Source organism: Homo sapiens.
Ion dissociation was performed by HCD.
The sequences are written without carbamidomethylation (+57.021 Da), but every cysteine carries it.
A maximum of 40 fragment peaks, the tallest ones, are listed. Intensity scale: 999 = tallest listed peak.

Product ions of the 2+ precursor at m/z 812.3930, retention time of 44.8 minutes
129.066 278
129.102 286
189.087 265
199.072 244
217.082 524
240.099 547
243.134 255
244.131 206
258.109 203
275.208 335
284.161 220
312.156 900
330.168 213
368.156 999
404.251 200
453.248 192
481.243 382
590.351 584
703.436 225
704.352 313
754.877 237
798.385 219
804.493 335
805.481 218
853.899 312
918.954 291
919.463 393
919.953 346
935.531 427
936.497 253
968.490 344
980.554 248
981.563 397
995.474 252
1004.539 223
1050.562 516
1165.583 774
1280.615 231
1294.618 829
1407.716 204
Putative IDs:
1) DTLEDDMTISVEKK: high, 99%
Modifications: none
Formula: C67H114N16O28S
Cleavages seen: 11 of 13
Species: Homo sapiens
Precursor neutral mass: 1622.771 Da
Order not shown by the fragments: S10-V11
Marked peaks:
129.102  y1-H2O
189.087  a2
199.072  b2-H2O
217.082  b2
243.134  internal-LE
275.208  y2
312.156  b3-H2O
330.168  b3
404.251  y3
590.351  y5
703.436  y6
704.352  y12^2+
754.877  y13^2+
804.493  y7
935.531  y8
1050.562  y9
1165.583  y10
1294.618  y11
1407.716  y12